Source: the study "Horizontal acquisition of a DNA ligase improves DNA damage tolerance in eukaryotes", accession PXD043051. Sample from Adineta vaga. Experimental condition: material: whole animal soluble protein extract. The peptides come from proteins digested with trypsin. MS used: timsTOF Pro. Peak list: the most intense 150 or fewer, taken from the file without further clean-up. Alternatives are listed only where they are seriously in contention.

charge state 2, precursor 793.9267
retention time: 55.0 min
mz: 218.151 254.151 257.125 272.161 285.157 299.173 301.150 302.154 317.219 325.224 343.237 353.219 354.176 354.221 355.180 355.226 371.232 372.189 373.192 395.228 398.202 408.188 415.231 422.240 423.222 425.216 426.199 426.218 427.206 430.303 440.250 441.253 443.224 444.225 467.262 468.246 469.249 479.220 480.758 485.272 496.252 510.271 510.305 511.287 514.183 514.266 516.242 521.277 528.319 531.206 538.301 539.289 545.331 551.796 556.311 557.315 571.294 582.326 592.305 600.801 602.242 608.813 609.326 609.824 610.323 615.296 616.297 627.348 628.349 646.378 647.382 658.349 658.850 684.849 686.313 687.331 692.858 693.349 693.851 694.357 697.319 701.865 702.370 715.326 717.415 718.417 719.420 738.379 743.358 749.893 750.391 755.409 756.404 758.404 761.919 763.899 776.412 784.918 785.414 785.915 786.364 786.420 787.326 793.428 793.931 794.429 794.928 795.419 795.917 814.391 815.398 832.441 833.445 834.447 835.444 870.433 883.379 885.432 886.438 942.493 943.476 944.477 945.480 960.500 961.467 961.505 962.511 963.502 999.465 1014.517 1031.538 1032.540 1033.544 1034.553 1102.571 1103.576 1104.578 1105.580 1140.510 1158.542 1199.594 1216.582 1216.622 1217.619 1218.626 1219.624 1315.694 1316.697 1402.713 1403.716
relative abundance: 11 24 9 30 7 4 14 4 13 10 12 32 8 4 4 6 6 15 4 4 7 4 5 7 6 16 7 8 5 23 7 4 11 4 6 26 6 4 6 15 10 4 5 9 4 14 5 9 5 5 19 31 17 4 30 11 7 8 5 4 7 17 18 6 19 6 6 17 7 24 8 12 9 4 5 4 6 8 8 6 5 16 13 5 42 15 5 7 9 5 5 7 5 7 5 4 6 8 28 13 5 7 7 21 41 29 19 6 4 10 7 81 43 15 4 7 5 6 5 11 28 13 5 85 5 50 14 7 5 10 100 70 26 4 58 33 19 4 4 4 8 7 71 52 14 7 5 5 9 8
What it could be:
* ALSVNAAQDATDLVAK - secure, 99%
Modifications: none
Elemental formula: C67H115N19O25
Mass error: +4.8 ppm
Share of listed intensity explained: 75%
Cleavages seen: 14 of 15
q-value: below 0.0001
Neutral mass: 1585.839 Da
Stretches of unproven order: A15-K16
Explained peaks: 1031.538 [y10] | 960.500 [y9] | 832.441 [y8] | 1216.622 [y12] | 1032.540 [y10 iso1] | 1102.571 [y11] | 1217.619 [y12 iso1] | 961.505 [y9 iso1] | 833.445 [y8 iso1] | 717.415 [y7] | 1103.576 [y11 iso1] | 353.219 [b4-H2O] | 539.289 [b6-NH3] | 272.161 [b3] | 556.311 [b6] | 785.414 [precursor-NH3^2] | 943.476 [y9-NH3] | 1033.544 [y10 iso2] | 468.246 [b5-NH3] | 254.151 [b3-H2O] | 646.378 [y6] | 430.303 [y4] | 538.301 [b6-H2O] | 1104.578 [y11 iso2] | 610.323 [b7-NH3] | 608.813 [y12^2] | 545.331 [y5] | 627.348 [b7] | 701.865 [y14^2] | 718.417 [y7 iso1] | 372.189 [internal SVNA] | 834.447 [y8 iso2] | 485.272 [b5] | 962.511 [y9 iso2] | 301.150 [internal SVN] | 1218.626 [y12 iso2] | 785.915 [precursor-NH3^2 iso1] | 317.219 [y3] | 702.370 [y14^2 iso1] | 944.477 [y9-NH3 iso1] | 658.349 [y13^2] | 343.237 [a4] | 218.151 [y2] | 557.315 [b6 iso1] | 942.493 [y9-H2O] | 1014.517 [y10-NH3] | 1402.713 [y14] | 257.125 [internal NAA] | 658.850 [y13^2 iso1] | 1199.594 [y12-NH3] | 647.382 [y6 iso1] | 784.918 [precursor-H2O^2] | 1403.716 [y14 iso1] | 693.349 [y14-NH3^2] | 693.851 [y14-NH3^2 iso1] | 758.404 [y15^2] | 285.157 [internal VNA] | 870.433 [b9] | 786.420 [precursor-NH3^2 iso2] | 755.409 [b8] | 1219.624 [y12 iso3] | 628.349 [b7 iso1] | 738.379 [b8-NH3] | 467.262 [b5-H2O] | 480.758 [y9^2] | 371.232 [b4] | 469.249 [b5-NH3 iso1] | 694.357 [y14-NH3^2 iso2] | 692.858 [y14-H2O^2] | 749.893 [y15-NH3^2] | 719.420 [y7 iso2] | 750.391 [y15-NH3^2 iso1] | 1315.694 [y13] | 945.480 [y9-NH3 iso2] | 1316.697 [y13 iso1] | 373.192 [internal SVNA iso1] | 1034.553 [y10 iso3] | 551.796 [y11^2] | 354.221 [b4-H2O iso1] | 1105.580 [y11 iso3] | 302.154 [internal SVN iso1] | 835.444 [y8 iso3] | 1140.510 [b12-NH3]